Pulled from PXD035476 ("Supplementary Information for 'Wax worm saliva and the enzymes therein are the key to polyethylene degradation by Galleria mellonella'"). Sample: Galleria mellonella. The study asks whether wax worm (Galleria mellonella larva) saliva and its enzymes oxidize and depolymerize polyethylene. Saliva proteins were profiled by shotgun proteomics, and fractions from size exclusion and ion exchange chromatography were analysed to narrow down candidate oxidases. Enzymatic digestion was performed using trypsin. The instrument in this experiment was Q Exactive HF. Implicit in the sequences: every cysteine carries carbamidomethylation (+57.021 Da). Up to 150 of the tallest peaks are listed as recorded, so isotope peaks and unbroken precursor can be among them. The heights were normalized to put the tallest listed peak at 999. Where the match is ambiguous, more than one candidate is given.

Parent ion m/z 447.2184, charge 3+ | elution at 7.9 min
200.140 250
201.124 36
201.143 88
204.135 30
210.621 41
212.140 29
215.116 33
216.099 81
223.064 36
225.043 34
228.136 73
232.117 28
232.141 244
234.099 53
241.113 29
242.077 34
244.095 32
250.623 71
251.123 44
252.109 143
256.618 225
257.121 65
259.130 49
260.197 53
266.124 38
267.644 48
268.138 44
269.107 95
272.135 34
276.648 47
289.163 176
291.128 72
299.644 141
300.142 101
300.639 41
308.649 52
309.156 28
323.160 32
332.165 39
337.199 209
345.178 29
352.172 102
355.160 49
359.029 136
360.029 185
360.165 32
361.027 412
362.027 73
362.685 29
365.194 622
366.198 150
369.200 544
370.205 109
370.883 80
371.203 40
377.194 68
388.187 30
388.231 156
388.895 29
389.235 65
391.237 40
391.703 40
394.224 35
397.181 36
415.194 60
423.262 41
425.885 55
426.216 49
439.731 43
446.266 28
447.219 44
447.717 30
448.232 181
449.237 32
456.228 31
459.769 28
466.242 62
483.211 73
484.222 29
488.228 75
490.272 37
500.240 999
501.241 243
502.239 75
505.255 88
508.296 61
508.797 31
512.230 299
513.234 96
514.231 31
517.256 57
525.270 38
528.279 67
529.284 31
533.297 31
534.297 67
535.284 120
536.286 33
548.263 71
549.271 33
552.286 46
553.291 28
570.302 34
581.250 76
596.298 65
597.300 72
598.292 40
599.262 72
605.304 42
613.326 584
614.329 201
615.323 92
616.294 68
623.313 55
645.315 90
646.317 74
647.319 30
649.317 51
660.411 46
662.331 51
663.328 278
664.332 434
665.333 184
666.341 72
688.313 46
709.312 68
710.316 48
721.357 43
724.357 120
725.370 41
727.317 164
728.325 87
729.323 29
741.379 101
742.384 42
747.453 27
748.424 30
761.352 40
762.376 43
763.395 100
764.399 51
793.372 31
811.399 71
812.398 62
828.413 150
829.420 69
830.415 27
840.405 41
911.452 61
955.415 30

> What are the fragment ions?
232.141 -> y2, 369.200 -> y3, 500.240 -> y4, 250.623 -> y4++, 613.326 -> y5, 741.379 -> y6, 828.413 -> y7, 488.228 -> y8++, 252.109 -> b3, 365.194 -> b4, 512.230 -> b5, 256.618 -> b5++, 599.262 -> b6, 727.317 -> b7, 840.405 -> b8, 215.116 -> y2-NH3, 352.172 -> y3-NH3, 483.211 -> y4-NH3, 596.298 -> y5-NH3, 724.357 -> y6-NH3, 362.685 -> y6-NH3++, 911.452 -> y8-CH4SO, 456.228 -> y8-CH4SO++, 234.099 -> b3-H2O, 448.232 -> b5-CH4SO, 581.250 -> b6-H2O, 291.128 -> b6-H2O++, 709.312 -> b7-H2O, 355.160 -> b7-H2O++, 337.199 -> a4, 425.885 -> parent-CH4SO+++, 447.219 -> parent+++, 216.099 -> internal SQ, 228.136 -> internal GGI, 241.113 -> internal MH-CO, 269.107 -> internal MH, 251.123 -> y4++ isotope, 257.121 -> b5++ isotope, 366.198 -> b4 isotope, 370.205 -> y3 isotope, 426.216 -> parent-CH4SO+++ isotope, 449.237 -> b5-CH4SO isotope, 501.241 -> y4 isotope, 513.234 -> b5 isotope, 614.329 -> y5 isotope, 710.316 -> b7-H2O isotope, 728.325 -> b7 isotope, 729.323 -> b7 2nd isotope, 742.384 -> y6 isotope, 829.420 -> y7 isotope

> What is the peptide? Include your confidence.
HGGIM[Oxidation]SQIMHGR
Assignment confidence: very strong, 99%

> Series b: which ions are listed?
b3, b4, b5, b6, b7 and b8.

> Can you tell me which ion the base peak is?
m/z 500.240, ion y4, the last 4 residues (MHGR), charge 1+.

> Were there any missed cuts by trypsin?
None.